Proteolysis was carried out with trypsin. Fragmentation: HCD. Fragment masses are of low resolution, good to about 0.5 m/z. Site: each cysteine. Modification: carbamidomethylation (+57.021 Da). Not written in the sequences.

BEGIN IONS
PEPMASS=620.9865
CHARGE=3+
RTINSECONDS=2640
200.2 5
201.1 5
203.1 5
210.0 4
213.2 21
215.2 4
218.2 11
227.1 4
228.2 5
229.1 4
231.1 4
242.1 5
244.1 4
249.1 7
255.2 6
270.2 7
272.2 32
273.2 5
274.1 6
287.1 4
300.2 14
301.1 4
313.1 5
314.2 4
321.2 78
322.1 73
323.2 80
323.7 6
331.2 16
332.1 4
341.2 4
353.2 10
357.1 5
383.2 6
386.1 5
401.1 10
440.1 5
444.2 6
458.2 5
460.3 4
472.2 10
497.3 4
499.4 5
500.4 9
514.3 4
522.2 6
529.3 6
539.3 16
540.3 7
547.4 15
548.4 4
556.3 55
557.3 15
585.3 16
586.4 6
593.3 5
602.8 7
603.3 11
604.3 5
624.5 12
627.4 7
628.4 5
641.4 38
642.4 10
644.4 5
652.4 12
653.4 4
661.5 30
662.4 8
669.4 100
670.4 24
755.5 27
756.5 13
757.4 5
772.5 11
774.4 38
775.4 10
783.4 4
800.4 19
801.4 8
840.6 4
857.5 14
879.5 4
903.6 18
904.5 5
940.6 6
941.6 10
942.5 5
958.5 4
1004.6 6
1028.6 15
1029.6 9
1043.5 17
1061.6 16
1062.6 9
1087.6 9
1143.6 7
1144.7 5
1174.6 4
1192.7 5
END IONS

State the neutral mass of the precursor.
1859.938 Da, the result of (m/z minus 1.00728) times 3.

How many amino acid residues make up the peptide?
Its length is 17 residues.

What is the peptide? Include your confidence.
[+43.0058]-RGELGIMGTELNSELAK
Posterior probability: 0.85
Alternative assignments: other (0.15)

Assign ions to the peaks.
y2 218.2, y3 331.2, y4 460.3, y5 547.4, y6 661.5, y7 774.4, y8 903.6, y9 1004.6, y10 1061.6, y11 1192.7, b3 386.1, b4 499.4, b5 556.3, b6 669.4, b7 800.4, b8 857.5, b9 958.5, b10 1087.6, y2-NH3 201.1, y10-H2O 1043.5, b5-NH3 539.3, b6-NH3 652.4, b7-NH3 783.4, a6 641.4, a7 772.5, b5-NH3 isotope 540.3, y5 isotope 548.4, b5 isotope 557.3, y6 isotope 662.4, b6 isotope 670.4, y7 isotope 775.4, b7 isotope 801.4, y8 isotope 904.5, y10 isotope 1062.6

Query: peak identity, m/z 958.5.
The signal at m/z 958.5 corresponds to b9, namely the first 9 residues (RGELGIMGT), charge 1+.